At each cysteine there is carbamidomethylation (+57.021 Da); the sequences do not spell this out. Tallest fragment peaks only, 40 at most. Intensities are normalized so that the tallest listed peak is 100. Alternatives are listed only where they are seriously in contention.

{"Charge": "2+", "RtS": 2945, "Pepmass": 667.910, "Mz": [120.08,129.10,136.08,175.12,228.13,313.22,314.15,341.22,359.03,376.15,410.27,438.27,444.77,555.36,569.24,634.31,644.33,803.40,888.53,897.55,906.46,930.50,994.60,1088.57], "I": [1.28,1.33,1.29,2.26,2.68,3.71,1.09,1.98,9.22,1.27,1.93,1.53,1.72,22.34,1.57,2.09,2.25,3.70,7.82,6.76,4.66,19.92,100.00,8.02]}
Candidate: no peptide assigned

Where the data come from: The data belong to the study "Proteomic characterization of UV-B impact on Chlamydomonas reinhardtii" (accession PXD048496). Source organism: Chlamydomonas reinhardtii. Proteolytic enzyme: trypsin. Measurements were performed with Q Exactive HF as the instrument.